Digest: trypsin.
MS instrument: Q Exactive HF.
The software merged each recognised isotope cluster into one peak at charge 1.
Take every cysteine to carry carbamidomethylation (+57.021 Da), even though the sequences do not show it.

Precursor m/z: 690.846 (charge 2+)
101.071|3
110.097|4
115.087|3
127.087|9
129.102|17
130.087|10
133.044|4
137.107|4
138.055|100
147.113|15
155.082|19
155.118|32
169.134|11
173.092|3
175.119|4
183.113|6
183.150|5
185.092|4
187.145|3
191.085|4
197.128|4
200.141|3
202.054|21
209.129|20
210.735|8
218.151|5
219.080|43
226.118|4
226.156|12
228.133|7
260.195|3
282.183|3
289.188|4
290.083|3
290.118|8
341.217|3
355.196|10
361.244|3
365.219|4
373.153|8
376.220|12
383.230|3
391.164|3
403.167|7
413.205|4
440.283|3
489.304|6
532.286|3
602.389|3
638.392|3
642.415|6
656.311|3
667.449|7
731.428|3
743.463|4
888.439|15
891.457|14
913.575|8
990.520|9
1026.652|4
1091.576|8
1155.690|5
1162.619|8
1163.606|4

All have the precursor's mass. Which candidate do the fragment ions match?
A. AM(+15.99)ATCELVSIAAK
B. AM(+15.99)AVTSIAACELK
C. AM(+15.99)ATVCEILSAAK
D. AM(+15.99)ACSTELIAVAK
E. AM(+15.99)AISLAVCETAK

AM(+15.99)ATVCEILSAAK, labeled C.

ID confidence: almost certain
Assignments: 147.113 is y1, 218.151 is y2, 289.188 is y3, 376.220 is y4, 489.304 is y5, 602.389 is y6, 731.428 is y7, 891.457 is y8, 990.520 is y9, 1091.576 is y10, 1162.619 is y11, 219.080 is b2, 290.118 is b3, 391.164 is b4, 129.102 is y1-H2O, 130.087 is y1-NH3, 200.141 is y2-H2O, 155.082 is b2-CH4SO, 226.118 is b3-CH4SO, 373.153 is b4-H2O, 191.085 is a2, 403.167 is internal CEI, 133.044 is imm. C(cam)